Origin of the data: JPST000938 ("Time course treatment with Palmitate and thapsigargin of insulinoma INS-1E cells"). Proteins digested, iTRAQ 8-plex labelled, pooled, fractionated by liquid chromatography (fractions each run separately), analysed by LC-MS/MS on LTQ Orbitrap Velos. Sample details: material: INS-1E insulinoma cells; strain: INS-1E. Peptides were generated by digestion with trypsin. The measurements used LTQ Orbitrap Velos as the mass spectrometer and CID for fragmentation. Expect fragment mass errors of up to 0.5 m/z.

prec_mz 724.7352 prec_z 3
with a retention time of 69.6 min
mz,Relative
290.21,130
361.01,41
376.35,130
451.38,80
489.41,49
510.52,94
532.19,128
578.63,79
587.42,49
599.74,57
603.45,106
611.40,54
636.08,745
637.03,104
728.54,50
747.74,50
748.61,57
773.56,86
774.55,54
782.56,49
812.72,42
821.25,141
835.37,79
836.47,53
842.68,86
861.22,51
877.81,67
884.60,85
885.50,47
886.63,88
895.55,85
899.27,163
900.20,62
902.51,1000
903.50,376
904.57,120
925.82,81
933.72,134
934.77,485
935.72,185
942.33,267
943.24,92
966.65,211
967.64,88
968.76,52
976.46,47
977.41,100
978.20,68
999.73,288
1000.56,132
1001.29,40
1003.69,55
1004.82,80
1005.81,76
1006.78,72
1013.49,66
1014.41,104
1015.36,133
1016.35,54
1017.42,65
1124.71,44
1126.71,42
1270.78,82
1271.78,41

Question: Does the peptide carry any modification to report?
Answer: Yes, the following: an iTRAQ 8-plex tag on the N-terminus.

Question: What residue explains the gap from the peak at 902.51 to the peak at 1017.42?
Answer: The observed gap, 114.91, agrees with the residue mass of aspartate (D), 115.03.

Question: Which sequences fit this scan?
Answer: [iTRAQ8plex]-ALNLGILRDPGSEIEDR
Confidence: 99%

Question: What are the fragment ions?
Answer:
290.21,y2
902.51,y8
1017.42,y9
587.42,y10(2+)
842.68,y15(2+)
899.27,y16(2+)
376.35,b1
489.41,b2
603.45,b3
773.56,b5
886.63,b6
1270.78,b9
636.08,b9(2+)
821.25,b13(2+)
877.81,b14(2+)
942.33,b15(2+)
999.73,b7 or b16(2+)
774.55,b5+i
903.50,y8+i
1271.78,b9+i

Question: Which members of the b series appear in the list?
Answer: b1, b2, b3, b5, b6, b9, b13, b14 and b15.

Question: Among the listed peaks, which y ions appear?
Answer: y2, y8, y9, y10, y15 and y16.